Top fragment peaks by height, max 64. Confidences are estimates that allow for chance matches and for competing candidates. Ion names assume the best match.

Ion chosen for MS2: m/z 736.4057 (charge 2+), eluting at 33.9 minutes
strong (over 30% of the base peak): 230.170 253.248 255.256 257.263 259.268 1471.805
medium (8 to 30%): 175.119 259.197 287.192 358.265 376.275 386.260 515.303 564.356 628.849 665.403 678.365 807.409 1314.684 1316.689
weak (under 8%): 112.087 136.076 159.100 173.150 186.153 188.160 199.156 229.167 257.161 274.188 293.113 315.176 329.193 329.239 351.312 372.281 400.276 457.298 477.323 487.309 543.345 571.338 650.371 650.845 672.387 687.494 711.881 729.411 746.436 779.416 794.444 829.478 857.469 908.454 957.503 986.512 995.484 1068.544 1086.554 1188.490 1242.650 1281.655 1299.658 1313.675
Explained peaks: 136.076 immonium Y | 230.170 cleaved tag | 259.197 a(1) | 287.192 b(1) | 358.265 a(2) | 376.275 y(1) | 386.260 b(2) | 477.323 y(2) | 487.309 a(3) | 515.303 b(3) | 564.356 y(3) | 650.371 a(4) | 665.403 y(4) | 678.365 b(4) | 779.416 a(5) | 794.444 y(5) | 807.409 b(5) | 908.454 b(6) | 957.503 y(6) | 995.484 b(7) | 1068.544 y(7)-H2O | 1086.554 y(7) | 1471.805 precursor
Call: (tmt)-GVEYETSTK(tmt) (confidence 99%)
Modifications: a TMT 6/10/11-plex tag on the N-terminus and a TMT 6/10/11-plex tag on K9; Molecular formula: C59[13C]8H108N12[15N]2O22; Calculated mass: 1470.7972 Da; Share of listed intensity explained: 38%; From protein: Uncharacterized protein (KIW84_058437, A0A9D4X7D9); Location: 114-122; Precursor neutral mass: 1470.797 Da; Order not fixed by the main ion series: none

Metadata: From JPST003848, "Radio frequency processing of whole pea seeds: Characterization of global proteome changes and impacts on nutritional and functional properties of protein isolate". Species of origin: Lathyrus oleraceus subsp. oleraceus. Conditions of this sample: material: seed protein isolate. Enzyme: trypsin. The instrument used was Q Exactive.